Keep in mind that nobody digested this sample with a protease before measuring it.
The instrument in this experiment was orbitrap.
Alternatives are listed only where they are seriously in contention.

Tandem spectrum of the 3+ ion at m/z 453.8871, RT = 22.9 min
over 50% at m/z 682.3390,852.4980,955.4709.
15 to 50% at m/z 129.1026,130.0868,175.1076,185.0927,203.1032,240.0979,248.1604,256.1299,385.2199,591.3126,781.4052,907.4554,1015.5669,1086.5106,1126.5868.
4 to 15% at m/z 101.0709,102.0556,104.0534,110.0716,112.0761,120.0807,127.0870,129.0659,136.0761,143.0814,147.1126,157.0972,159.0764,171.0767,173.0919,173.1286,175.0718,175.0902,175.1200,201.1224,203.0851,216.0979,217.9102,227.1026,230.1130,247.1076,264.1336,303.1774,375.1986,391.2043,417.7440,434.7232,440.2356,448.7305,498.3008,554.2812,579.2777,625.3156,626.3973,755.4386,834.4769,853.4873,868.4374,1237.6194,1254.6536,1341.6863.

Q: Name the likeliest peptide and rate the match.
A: {"TTAMSSVGANHQR": "99%"}

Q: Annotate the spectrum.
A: 682.3390 -> y6; 955.4709 -> y9; 175.1076 -> a2; 185.0927 -> b2-H2O; 1086.5106 -> y10; 781.4052 -> y7; 203.1032 -> b2; 256.1299 -> b3-H2O; 110.0716 -> imm H; 554.2812 -> y4; 868.4374 -> y8; 104.0534 -> imm M; 434.7232 -> y8²⁺; 579.2777 -> y11²⁺; 391.2043 -> y7²⁺; 175.1200 -> y1; 625.3156 -> y5; 303.1774 -> y2; 440.2356 -> y3; 101.0709 -> imm Q